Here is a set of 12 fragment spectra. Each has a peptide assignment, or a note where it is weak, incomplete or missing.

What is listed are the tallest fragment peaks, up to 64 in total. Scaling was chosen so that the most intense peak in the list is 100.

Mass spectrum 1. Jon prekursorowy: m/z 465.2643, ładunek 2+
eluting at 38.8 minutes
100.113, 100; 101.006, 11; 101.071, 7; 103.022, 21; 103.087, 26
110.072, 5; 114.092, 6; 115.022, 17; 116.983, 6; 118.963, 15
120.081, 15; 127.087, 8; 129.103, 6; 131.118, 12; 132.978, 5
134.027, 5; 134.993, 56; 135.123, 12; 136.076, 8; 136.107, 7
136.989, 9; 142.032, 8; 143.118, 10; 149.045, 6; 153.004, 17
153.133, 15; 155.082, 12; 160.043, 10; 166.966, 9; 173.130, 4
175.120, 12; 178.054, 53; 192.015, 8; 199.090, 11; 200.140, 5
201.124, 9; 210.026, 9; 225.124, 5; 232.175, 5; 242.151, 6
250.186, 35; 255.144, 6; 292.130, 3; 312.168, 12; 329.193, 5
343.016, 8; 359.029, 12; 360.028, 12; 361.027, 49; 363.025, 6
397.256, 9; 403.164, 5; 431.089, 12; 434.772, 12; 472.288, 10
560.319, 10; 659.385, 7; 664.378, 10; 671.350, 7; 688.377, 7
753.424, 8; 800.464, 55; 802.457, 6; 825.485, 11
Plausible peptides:
#1 LQQYFPK(+6.02) (confidence 0.90)
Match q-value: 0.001
Neutral mass: 928.514 Da
Order not shown by the fragments: L1-Q2
Peak identities:
m/z 101.071: Imm-Q
m/z 120.081: Imm-F
m/z 135.123: y1-H2O+
m/z 136.076: Imm-Y
m/z 136.107: y1-NH3+
m/z 153.133: y1+
m/z 225.124: b2-NH3+
m/z 232.175: y2-H2O+
m/z 242.151: b2+
m/z 250.186: y2+
m/z 397.256: y3+
m/z 560.319: y4+
m/z 671.350: y5-NH3+
m/z 688.377: y5+

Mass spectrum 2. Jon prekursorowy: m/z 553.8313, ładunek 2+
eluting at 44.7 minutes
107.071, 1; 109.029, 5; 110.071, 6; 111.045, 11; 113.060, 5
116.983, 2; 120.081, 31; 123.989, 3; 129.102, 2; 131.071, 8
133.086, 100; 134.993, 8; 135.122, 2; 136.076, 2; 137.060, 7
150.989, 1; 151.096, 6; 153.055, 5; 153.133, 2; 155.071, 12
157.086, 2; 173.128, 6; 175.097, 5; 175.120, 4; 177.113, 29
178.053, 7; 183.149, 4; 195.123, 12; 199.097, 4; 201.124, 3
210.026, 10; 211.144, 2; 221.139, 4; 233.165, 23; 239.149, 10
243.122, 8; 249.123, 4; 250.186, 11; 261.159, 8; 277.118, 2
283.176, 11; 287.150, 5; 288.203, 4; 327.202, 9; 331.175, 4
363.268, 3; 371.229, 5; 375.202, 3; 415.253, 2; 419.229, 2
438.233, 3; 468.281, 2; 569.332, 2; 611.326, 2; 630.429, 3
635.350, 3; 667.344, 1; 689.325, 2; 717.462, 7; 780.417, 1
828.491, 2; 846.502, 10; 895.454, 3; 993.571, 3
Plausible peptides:
#1 IFESGPILPK(+6.02) (confidence 0.95)
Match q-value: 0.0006
Neutral mass: 1105.648 Da
Order not shown by the fragments: G5-I7
Peak identities:
m/z 120.081: Imm-F
m/z 135.122: y1-H2O+
m/z 153.133: y1+
m/z 233.165: a2+
m/z 250.186: y2+
m/z 261.159: b2+
m/z 363.268: y3+
m/z 630.429: y6+
m/z 717.462: y7+
m/z 828.491: y8-H2O+
m/z 846.502: y8+
m/z 993.571: y9+

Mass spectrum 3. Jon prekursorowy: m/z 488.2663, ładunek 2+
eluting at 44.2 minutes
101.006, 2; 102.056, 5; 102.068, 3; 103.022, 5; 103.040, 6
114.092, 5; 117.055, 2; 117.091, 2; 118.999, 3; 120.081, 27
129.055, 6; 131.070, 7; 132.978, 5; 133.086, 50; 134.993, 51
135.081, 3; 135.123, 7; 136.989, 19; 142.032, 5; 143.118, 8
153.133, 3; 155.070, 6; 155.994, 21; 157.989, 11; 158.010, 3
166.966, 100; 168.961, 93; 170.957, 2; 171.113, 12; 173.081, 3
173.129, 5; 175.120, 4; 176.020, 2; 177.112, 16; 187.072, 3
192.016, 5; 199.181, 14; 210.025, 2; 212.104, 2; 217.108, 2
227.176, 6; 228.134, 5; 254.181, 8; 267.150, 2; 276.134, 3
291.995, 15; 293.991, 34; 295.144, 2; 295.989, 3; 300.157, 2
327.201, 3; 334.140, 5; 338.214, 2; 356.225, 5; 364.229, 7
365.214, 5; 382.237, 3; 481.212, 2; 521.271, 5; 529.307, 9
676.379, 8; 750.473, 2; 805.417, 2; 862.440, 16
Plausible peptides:
#1 LGEFFQTK(+6.02) (confidence 0.98)
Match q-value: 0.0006
Neutral mass: 974.518 Da
Order not shown by the fragments: none
Peak identities:
m/z 102.056: Imm-E
m/z 120.081: Imm-F
m/z 135.123: y1-H2O+
m/z 143.118: a2+
m/z 153.133: y1+
m/z 171.113: b2+
m/z 254.181: y2+
m/z 300.157: b3+
m/z 364.229: y3-H2O+
m/z 365.214: y3-NH3+
m/z 382.237: y3+
m/z 529.307: y4+
m/z 676.379: y5+
m/z 805.417: y6+
m/z 862.440: y7+

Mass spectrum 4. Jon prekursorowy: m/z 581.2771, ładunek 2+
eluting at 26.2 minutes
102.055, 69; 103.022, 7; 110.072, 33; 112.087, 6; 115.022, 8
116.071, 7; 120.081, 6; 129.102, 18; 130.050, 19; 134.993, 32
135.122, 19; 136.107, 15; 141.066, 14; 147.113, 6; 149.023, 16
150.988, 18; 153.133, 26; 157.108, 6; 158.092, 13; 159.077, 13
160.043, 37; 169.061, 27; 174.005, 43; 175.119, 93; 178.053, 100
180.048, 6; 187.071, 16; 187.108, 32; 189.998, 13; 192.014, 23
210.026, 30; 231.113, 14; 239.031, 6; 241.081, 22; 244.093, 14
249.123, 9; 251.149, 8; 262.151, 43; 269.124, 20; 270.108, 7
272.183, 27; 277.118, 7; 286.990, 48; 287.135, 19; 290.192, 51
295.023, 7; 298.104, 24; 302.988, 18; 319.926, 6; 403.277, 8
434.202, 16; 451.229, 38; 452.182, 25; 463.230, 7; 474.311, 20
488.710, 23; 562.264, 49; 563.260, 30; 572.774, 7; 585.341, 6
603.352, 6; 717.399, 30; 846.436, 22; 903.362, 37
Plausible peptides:
#1 EGEENEALHK(+6.02) (confidence 0.99)
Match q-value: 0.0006
Neutral mass: 1160.540 Da
Order not shown by the fragments: E1-G2
Peak identities:
m/z 102.055: a1+
m/z 110.072: Imm-H
m/z 135.122: y1-H2O+
m/z 136.107: y1-NH3+
m/z 153.133: y1+
m/z 159.077: a2+
m/z 169.061: b2-H2O+
m/z 187.071: b2+
m/z 272.183: y2-H2O+
m/z 290.192: y2+
m/z 298.104: b3-H2O+
m/z 403.277: y3+
m/z 451.229: int. EALH
m/z 474.311: y4+
m/z 572.774: precursor-NH3++
m/z 585.341: y5-H2O+
m/z 603.352: y5+
m/z 717.399: y6+
m/z 846.436: y7+

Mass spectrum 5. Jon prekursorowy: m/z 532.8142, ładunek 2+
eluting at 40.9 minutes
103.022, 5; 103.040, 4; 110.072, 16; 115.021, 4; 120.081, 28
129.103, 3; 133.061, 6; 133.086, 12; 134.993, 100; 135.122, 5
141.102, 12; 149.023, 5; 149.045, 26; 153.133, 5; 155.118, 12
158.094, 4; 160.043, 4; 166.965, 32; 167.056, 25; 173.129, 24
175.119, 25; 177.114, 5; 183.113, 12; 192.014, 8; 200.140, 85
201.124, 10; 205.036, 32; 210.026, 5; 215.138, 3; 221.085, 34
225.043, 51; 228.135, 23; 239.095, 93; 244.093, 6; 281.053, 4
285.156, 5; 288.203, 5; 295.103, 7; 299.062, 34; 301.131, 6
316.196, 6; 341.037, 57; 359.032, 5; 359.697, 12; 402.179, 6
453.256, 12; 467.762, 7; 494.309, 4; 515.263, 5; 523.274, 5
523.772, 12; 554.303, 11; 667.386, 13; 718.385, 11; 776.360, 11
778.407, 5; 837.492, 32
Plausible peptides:
#1 NIGIITHYK(+6.02) (confidence 0.95)
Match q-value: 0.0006
Neutral mass: 1063.614 Da
Order not shown by the fragments: N1-I2
Peak identities:
m/z 110.072: Imm-H
m/z 135.122: y1-H2O+
m/z 153.133: y1+
m/z 200.140: a2+
m/z 228.135: b2+
m/z 285.156: b3+
m/z 316.196: y2+
m/z 402.179: int. THY
m/z 453.256: y3+
m/z 515.263: int. ITHY
m/z 554.303: y4+
m/z 667.386: y5+
m/z 837.492: y7+

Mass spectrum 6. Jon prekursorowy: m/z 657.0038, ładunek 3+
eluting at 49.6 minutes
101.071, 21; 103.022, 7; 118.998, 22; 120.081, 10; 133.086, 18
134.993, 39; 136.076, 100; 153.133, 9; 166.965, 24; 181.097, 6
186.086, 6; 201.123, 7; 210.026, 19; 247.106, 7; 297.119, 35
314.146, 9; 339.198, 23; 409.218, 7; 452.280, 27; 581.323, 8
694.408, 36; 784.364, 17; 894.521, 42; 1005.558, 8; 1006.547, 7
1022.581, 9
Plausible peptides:
#1 QGQIDNQYQSLLELGEK(+6.02) (confidence 0.99)
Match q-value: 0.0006
Neutral mass: 1967.990 Da
Order not shown by the fragments: Q1-G2, I4-Q7, S10-L11, G15-E16
Peak identities:
m/z 101.071: a1+
m/z 136.076: Imm-Y
m/z 153.133: y1+
m/z 186.086: b2+
m/z 201.123: int. SL
m/z 297.119: b3-NH3+
m/z 314.146: b3+
m/z 339.198: y3+
m/z 409.218: b4-H2O+
m/z 452.280: y4+
m/z 581.323: y5+
m/z 694.408: y6+
m/z 784.364: b7+
m/z 894.521: y8+
m/z 1005.558: y9-NH3+
m/z 1022.581: y9+

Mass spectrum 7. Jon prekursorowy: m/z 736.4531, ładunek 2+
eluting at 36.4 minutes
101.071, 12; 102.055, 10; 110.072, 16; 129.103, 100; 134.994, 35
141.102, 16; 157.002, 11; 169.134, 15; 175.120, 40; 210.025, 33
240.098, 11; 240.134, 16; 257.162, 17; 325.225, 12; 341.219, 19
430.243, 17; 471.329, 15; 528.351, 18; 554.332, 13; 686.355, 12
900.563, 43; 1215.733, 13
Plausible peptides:
#1 KQTTLPFK(+57.02)PVKK (confidence 0.20)
#2 KQTTLPFKPVK(+57.02)K (confidence 0.20)
#3 another sequence or form (confidence 0.60)
Neutral mass: 1470.892 Da
Peak identities under the best match:
m/z 101.071: Imm-Q
m/z 129.103: y1-H2O+
m/z 240.134: b2-NH3+
m/z 257.162: b2+
m/z 325.225: int. PVK
m/z 430.243: int. PFK(+57.02)
m/z 471.329: y4+
m/z 554.332: b5-H2O+
m/z 900.563: y7+
m/z 1215.733: y10+

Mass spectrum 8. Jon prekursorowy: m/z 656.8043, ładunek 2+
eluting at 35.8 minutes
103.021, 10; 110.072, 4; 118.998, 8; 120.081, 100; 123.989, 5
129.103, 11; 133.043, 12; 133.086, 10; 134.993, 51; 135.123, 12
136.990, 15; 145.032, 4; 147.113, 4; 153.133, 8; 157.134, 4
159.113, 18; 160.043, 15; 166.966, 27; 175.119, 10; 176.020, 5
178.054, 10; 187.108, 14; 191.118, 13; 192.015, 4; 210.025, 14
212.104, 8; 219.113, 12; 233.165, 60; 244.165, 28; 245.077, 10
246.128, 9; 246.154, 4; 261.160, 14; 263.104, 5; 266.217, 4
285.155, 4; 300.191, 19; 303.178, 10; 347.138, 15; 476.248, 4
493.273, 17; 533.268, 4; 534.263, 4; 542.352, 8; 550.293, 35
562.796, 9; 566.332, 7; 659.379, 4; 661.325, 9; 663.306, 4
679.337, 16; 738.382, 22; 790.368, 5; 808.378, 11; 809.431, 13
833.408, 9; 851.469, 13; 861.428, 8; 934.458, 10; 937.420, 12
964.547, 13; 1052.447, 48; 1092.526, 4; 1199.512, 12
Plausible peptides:
#1 LFDEEEGPNEK(+6.02) (confidence 0.99)
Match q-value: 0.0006
Neutral mass: 1311.594 Da
Order not shown by the fragments: P8-E10
Peak identities:
m/z 120.081: Imm-F
m/z 135.123: y1-H2O+
m/z 153.133: y1+
m/z 233.165: a2+
m/z 261.160: b2+
m/z 476.248: y4-NH3+
m/z 493.273: y4+
m/z 533.268: y5-NH3+
m/z 550.293: y5+
m/z 661.325: y6-H2O+
m/z 679.337: y6+
m/z 790.368: y7-H2O+
m/z 808.378: y7+
m/z 937.420: y8+
m/z 1052.447: y9+
m/z 1199.512: y10+

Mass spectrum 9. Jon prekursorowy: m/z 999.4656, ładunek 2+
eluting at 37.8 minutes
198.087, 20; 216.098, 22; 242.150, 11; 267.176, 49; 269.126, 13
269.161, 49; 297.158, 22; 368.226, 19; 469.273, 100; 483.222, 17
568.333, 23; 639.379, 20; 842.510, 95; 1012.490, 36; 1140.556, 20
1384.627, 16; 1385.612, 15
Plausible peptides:
#1 GGTVADLDEQDEEAVTTGGK(+6.02) (confidence 0.90)
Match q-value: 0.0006
Neutral mass: 1996.917 Da
Order not shown by the fragments: G1-T3, V4-L7, D8-E9, D11-E13, G18-K20
Peak identities:
m/z 198.087: b3-H2O+
m/z 216.098: b3+
m/z 267.176: y3+
m/z 297.158: b4-H2O+
m/z 368.226: y4+
m/z 469.273: y5+
m/z 483.222: b6-H2O+
m/z 568.333: y6+
m/z 639.379: y7+
m/z 1012.490: y10+
m/z 1140.556: y11+
m/z 1384.627: y13+

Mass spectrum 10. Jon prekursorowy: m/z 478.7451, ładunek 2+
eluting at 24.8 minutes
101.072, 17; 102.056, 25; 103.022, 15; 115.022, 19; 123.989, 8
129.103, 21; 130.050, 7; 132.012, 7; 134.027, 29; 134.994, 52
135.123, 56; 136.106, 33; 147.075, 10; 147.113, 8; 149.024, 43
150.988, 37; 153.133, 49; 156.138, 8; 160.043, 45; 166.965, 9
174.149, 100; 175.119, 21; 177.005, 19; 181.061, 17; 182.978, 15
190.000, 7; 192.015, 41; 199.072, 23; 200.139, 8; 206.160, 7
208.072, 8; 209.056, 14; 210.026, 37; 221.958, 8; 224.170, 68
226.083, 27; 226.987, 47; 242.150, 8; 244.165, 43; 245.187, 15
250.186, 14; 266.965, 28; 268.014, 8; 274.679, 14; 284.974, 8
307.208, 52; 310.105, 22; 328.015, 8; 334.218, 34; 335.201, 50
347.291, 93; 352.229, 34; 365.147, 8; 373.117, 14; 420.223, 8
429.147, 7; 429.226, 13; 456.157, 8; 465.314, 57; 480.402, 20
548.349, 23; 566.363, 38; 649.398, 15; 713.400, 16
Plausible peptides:
#1 ENM(+15.99)TLQAK(+6.02) (confidence 0.99)
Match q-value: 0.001
Neutral mass: 955.476 Da
Order not shown by the fragments: E1-N2
Peak identities:
m/z 101.072: Imm-Q
m/z 102.056: a1+
m/z 135.123: y1-H2O+
m/z 136.106: y1-NH3+
m/z 153.133: y1+
m/z 206.160: y2-H2O+
m/z 224.170: y2+
m/z 226.083: b2-H2O+
m/z 274.679: y5-H2O++
m/z 334.218: y3-H2O+
m/z 335.201: y3-NH3+
m/z 352.229: y3+
m/z 373.117: b3-H2O+
m/z 465.314: y4+
m/z 548.349: y5-H2O+
m/z 566.363: y5+
m/z 649.398: y6-CH4SO+
m/z 713.400: y6+

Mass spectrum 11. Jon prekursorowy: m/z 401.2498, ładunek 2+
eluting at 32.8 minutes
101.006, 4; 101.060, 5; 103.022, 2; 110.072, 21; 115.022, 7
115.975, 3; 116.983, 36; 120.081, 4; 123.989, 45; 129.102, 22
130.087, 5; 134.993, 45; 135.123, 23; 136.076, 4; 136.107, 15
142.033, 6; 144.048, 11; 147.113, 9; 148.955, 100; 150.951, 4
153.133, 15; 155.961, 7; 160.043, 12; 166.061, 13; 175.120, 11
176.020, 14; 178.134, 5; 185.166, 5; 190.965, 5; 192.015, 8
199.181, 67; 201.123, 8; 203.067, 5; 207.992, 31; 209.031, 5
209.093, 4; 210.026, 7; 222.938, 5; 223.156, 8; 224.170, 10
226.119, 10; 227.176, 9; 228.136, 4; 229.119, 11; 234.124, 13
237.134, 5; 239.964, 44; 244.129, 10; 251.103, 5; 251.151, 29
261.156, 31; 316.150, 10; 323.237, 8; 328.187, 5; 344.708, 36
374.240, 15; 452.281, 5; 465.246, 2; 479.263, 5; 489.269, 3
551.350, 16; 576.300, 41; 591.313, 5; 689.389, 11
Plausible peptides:
#1 LHVEVAK(+6.02) (confidence 0.99)
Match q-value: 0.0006
Neutral mass: 800.485 Da
Order not shown by the fragments: none
Peak identities:
m/z 110.072: Imm-H
m/z 135.123: y1-H2O+
m/z 136.107: y1-NH3+
m/z 153.133: y1+
m/z 223.156: a2+
m/z 224.170: y2+
m/z 251.151: b2+
m/z 323.237: y3+
m/z 344.708: y6++
m/z 452.281: y4+
m/z 479.263: b4+
m/z 551.350: y5+

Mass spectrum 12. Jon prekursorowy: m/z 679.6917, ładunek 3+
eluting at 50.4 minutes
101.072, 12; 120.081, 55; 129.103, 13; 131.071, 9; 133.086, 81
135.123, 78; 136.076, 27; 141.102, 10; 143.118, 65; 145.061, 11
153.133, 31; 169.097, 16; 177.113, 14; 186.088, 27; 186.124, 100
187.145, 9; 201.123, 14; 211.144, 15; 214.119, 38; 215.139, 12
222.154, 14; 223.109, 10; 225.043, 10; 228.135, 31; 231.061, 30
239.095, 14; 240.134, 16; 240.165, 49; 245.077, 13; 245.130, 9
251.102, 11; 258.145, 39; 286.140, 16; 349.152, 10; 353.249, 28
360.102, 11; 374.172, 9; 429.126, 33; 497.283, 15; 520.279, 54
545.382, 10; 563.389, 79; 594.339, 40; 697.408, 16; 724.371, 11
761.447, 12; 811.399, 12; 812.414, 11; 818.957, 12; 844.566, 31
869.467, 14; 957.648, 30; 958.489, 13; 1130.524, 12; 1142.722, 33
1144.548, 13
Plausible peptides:
#1 DGIDDESYGQIFK(+6.02)PIISK(+6.02) (confidence 0.99)
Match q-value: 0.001
Neutral mass: 2036.053 Da
Order not shown by the fragments: D1-I3, E6-Y8, G9-Q10, F12-K13, P14-I15
Peak identities:
m/z 101.072: Imm-Q
m/z 120.081: Imm-F
m/z 135.123: y1-H2O+
m/z 136.076: Imm-Y
m/z 145.061: a2+
m/z 153.133: y1+
m/z 222.154: y2-H2O+
m/z 240.165: y2+
m/z 258.145: a3+
m/z 286.140: b3+
m/z 349.152: int. YGQ
m/z 353.249: y3+
m/z 360.102: int. DDE
m/z 545.382: y5-H2O+
m/z 563.389: y5+
m/z 761.447: y13++
m/z 818.957: y14++
m/z 844.566: y7+
m/z 957.648: y8+
m/z 1142.722: y10+

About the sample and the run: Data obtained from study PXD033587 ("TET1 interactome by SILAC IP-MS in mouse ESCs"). Species sampled: Mus musculus. The study asks whether TET1 has catalytic activity-independent functions at bivalent genes in mouse embryonic stem cells by mapping its protein interactome. FLAG-tagged TET1 immunoprecipitates were compared with empty-vector immunoprecipitates by SILAC, in two label-swapped biological replicates. Recorded for this sample: material: embryonic stem cells; silac mix: Tet1 FLAG IP (light) vs empty vector IP (heavy). Protease used: trypsin. Recorded with HCD fragmentation (instrument: LTQ Orbitrap Velos).